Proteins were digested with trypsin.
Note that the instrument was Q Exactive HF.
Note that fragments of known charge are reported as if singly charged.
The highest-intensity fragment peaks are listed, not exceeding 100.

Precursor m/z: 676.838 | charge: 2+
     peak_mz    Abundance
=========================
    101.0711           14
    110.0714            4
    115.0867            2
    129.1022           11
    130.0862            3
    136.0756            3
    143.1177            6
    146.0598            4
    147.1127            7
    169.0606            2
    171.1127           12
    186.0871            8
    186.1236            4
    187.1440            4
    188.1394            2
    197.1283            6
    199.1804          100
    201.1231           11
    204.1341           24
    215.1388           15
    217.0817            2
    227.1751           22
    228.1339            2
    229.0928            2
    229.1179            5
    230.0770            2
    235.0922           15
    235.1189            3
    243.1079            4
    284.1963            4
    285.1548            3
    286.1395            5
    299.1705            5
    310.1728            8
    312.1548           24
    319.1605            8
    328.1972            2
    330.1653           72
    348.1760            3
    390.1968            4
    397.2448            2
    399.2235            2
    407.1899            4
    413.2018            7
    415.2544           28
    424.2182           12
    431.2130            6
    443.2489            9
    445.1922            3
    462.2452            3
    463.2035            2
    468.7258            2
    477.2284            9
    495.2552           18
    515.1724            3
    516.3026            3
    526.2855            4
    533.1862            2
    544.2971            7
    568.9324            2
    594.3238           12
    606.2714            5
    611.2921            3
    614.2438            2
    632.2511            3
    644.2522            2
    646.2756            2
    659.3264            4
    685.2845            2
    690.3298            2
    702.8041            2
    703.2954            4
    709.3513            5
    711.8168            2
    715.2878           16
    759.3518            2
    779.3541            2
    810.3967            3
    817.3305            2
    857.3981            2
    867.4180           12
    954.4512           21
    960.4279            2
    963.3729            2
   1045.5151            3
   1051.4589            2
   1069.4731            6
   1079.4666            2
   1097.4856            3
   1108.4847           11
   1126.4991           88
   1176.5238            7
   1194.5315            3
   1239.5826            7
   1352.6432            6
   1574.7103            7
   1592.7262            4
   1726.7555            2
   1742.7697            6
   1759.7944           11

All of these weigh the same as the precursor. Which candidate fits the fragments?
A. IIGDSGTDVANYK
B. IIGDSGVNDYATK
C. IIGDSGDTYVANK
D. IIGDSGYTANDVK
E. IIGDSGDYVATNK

Best fit: A
b and y ions matched in the spectrum: 16 for A, 10 for B, 12 for C, 10 for D and 10 for E.

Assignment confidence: 0.99
Ions assigned:
  129.1022 y1-H2O
  130.0862 y1-NH3
  136.0756 imm. Y
  143.1177 internal IG-CO
  147.1127 y1
  171.1127 internal IG
  186.0871 internal AN
  199.1804 a2
  217.0817 internal TD
  227.1751 b2
  284.1963 b3
  285.1548 internal VAN
  286.1395 internal IGD
  310.1728 y2
  399.2235 b4
  407.1899 y3-NH3
  424.2182 y3
  468.7258 y9-H2O++
  495.2552 y4
  594.3238 y5
  611.2921 y12-H2O++
  709.3513 y6
  759.3518 b8
  810.3967 y7
  867.4180 y8
  954.4512 y9
  1051.4589 y10-H2O
  1069.4731 y10
  1108.4847 y11-H2O
  1126.4991 y11
  1239.5826 y12